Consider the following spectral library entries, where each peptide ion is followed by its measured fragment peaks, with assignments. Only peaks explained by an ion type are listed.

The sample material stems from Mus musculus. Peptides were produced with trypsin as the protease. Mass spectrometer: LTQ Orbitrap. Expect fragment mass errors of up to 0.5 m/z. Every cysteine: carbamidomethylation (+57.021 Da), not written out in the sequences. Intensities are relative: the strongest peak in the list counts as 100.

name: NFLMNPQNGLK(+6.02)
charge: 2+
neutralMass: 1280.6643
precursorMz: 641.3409
mass_to_charge: [234.06, 262.13, 357.23, 358.10, 375.12, 376.26, 437.37, 602.14, 632.44, 662.44, 776.28, 907.36, 908.55, 1020.46]
y: [13, 17, 8, 13, 89, 14, 10, 9, 74, 64, 100, 87, 8, 57]
assignment: ["a2", "b2", "b3-H2O", "b3-NH3", "b3", "b3 M+1", "y4", "b5-H2O", "parent-H2O++", "y6", "y7", "y8", "y8 M+1", "y9"]
Chance of being right: 0.99